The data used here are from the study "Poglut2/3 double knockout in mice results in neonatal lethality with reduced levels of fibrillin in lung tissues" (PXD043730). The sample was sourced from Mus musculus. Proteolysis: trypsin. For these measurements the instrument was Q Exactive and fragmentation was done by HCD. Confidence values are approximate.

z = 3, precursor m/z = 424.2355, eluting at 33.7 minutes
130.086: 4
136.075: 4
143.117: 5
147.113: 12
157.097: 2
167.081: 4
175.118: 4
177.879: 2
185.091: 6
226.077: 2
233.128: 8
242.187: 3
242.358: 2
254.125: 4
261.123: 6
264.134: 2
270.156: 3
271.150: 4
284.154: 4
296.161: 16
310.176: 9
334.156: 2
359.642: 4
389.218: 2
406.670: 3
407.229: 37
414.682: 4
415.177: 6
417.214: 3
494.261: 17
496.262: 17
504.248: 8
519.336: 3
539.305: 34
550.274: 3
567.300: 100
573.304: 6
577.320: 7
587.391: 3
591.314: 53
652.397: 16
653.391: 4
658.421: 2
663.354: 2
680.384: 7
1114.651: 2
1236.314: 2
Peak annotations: {"147.113": "y1", "310.176": "y2", "407.229": "y3", "494.261": "y4", "591.314": "y5", "296.161": "y5(2+)", "271.150": "b2", "496.262": "b5", "567.300": "b6", "284.154": "b6(2+)", "680.384": "b7", "389.218": "b8(2+)", "130.086": "y1-NH3", "573.304": "y5-H2O", "254.125": "b2-NH3", "550.274": "b6-NH3", "663.354": "b7-NH3", "539.305": "a6", "157.097": "internal PS-CO", "167.081": "internal PS-H2O", "185.091": "internal PS", "233.128": "internal PY-CO", "261.123": "internal PY", "136.075": "immonium Y"}
Top candidate: NRPAGAIPSPYK [99%]
Modified residues: none | Elemental formula: C57H91N17O16 | Intensity explained: 80% | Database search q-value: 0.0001 | Taxon: Mus musculus | Observed mass: 1269.685 Da